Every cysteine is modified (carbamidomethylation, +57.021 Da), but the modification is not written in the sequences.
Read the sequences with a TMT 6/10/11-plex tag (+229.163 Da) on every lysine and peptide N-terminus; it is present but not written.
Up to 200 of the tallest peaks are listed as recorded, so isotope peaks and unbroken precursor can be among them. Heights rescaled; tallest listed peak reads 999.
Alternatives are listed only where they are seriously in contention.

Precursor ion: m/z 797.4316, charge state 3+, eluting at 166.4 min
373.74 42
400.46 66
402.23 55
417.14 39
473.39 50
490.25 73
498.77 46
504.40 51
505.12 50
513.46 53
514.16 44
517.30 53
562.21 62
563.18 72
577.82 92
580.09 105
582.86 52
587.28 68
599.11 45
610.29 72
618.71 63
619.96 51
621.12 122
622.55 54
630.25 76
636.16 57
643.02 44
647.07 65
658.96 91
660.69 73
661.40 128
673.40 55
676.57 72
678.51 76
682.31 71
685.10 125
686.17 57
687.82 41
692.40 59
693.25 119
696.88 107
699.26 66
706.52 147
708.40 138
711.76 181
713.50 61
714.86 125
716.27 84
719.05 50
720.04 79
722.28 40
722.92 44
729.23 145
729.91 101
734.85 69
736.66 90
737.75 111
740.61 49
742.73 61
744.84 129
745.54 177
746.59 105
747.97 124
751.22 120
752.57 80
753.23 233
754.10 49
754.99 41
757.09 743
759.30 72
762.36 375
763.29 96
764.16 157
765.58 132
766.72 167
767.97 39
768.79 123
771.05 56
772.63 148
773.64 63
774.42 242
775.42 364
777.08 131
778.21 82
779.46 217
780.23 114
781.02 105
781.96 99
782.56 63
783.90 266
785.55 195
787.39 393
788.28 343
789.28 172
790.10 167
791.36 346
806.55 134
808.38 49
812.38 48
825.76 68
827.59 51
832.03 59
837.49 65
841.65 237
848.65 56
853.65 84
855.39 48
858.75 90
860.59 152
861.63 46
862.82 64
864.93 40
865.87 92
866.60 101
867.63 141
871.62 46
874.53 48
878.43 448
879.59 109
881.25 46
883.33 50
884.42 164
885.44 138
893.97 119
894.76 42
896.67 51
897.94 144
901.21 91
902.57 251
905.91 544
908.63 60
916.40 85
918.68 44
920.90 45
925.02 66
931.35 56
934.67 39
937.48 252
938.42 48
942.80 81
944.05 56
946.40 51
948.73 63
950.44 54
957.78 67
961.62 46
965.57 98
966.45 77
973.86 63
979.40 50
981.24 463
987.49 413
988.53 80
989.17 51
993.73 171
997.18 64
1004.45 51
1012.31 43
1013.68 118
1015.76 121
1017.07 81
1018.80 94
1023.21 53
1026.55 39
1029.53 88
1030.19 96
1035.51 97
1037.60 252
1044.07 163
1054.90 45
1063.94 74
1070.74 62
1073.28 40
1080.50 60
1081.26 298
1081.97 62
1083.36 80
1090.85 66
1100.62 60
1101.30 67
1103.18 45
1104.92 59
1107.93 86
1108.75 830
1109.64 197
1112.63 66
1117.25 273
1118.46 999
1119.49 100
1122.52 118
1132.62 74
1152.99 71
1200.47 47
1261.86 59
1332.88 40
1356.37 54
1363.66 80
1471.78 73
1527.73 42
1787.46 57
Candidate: SISSGIQPIREDVAQYIER
Match probability: 0.99
PTMs: only the fixed ones | Molecular formula: C101[13C]4H173N28[15N]O34 | Error: -3.1 ppm | Cleavages seen: 16 of 18 | Protein match: Alanine aminotransferase 1 (Gpt, P25409) | Order not fixed by the main ion series: P8-I9, E11-D12
What each peak is: 517.30 b3, 661.40 b5, 708.40 y5, 744.84 y12++, 757.09 b12++, 762.36 y6-NH3, 763.29 y6-NH3 M+1, 774.42 b6, 779.46 y6, 791.36 p-H2O+++, 806.55 b13++, 865.87 y14++, 878.43 y7, 879.59 y7 M+1, 884.42 b7-H2O, 893.97 y15++, 902.57 b7, 905.91 b15++, 937.48 y16++, 981.24 y17++, 987.49 b16++, 1037.60 y18++, 1044.07 b17++, 1108.75 b18++, 1112.63 b9, 1122.52 y9

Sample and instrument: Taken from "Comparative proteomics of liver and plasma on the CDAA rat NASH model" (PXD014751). The sample was sourced from Rattus norvegicus. Sample details: strain: Han Wistar (RjHan:WI); time: 12 weeks on diet; diet: CDAA and CSAA animals mixed in one TMT plex. The protease here was trypsin. Peptides were fragmented with CID and the spectra were recorded on Orbitrap Fusion Lumos. Fragments were measured at unit resolution, so match them within 0.5 m/z.